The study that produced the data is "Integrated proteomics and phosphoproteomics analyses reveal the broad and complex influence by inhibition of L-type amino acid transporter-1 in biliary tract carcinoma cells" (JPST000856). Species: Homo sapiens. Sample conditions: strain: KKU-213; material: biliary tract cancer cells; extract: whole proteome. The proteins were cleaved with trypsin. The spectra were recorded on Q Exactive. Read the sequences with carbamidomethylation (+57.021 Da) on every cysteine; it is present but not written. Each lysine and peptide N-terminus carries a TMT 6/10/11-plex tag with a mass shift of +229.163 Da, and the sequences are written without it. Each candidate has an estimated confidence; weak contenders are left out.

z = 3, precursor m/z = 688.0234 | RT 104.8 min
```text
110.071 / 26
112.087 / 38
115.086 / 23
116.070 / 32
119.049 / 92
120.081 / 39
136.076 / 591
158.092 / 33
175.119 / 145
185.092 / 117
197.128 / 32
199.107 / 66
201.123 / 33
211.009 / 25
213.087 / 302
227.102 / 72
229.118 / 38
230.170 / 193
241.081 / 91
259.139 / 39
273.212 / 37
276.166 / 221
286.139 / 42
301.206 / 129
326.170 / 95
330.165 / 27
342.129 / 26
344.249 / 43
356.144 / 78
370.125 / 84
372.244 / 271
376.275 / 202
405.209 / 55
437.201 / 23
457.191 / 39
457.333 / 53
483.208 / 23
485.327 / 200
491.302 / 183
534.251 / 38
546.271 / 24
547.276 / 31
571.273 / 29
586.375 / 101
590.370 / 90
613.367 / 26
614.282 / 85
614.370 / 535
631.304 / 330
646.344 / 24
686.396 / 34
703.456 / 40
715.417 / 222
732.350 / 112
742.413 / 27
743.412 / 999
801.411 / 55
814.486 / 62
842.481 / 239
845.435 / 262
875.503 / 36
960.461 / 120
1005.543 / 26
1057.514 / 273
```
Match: AALEEVYPDLTPEETR 0.99
Molecular formula: C88[13C]4H145N20[15N]O32; Calculated monoisotopic mass: 2061.0469 Da; Intensity explained: 82%; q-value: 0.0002; Source protein: 5'-3' exoribonuclease 2 (XRN2, Q9H0D6); Species: Homo sapiens; Precursor neutral mass: 2061.048 Da; Order taken from the database: none
What each peak is:
ion	m/z
imm. R-NH3	112.087
imm. Y	136.076
y_1-NH3	158.092
y_1	175.119
internal PD-CO	185.092
internal TP	199.107
internal EV-CO	201.123
internal PD	213.087
internal PE	227.102
internal EV	229.118
whole tag	230.170
y_2-NH3	259.139
a_1	273.212
y_2	276.166
b_1	301.206
internal PDL	326.170
internal DLT	330.165
a_2	344.249
internal PEE	356.144
b_2	372.244
y_3	405.209
internal TPEE	457.191
a_3	457.333
b_3	485.327
y_4	534.251
a_4	586.375
y_5-NH3	614.282
b_4	614.370
y_5	631.304
a_5	715.417
y_6	732.350
b_5	743.412
a_6	814.486
b_6	842.481
y_7	845.435
y_8	960.461
b_7	1005.543
y_9	1057.514